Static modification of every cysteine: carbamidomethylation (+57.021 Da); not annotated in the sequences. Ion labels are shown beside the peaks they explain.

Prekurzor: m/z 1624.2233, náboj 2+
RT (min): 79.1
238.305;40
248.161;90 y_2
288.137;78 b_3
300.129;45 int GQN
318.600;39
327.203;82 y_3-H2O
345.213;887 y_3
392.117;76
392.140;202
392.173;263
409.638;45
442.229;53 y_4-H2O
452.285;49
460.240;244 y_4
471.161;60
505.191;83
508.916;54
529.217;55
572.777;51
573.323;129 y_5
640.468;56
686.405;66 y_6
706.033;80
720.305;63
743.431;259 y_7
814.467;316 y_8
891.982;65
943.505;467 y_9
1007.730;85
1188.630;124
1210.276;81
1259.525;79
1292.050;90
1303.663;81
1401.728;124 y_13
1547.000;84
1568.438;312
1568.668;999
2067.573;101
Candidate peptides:
1. VMGMGQNMGYDAQNDAYVDMIEAGIIDPTK	0.90
Modified residues: none
Elemental formula: C137H215N35O48S4
Theoretical neutral mass: 3246.4342 Da
Mass error: -0.6 ppm
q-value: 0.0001
Precursor neutral mass: 3246.432 Da

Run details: Organism: Schistosoma mansoni. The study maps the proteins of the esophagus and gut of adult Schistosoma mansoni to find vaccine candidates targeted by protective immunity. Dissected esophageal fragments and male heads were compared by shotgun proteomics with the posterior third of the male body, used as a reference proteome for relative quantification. Recorded for this sample: material: esophageal fragment; time: adult, 45 days after mouse infection. Peptides were produced with trypsin as the protease.